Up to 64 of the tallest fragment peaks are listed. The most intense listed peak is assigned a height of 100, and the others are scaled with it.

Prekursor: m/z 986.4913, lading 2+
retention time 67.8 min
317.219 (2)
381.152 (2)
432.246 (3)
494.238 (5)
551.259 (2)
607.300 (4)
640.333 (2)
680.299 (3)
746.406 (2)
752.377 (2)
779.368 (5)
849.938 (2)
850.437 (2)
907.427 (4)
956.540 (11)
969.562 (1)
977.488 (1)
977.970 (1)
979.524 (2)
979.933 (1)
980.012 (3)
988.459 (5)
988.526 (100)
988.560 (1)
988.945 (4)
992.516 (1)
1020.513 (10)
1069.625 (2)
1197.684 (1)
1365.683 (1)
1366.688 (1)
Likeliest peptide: WSPVHPSVFLTC[+57.0215]DITGR
P(correct): 0.60
Observed mass: 1970.968 Da
Peak annotations: 607.300 is b5; 850.437 is y15++ M+1; 849.938 is y15++; 977.970 is p-NH3++; 1366.688 is y12 M+1; 977.488 is p-H2O++; 1365.683 is y12

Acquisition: Source organism: Adineta vaga. Sample details: material: whole animal soluble protein extract. Peptides were generated by digestion with trypsin. The data come from timsTOF Pro.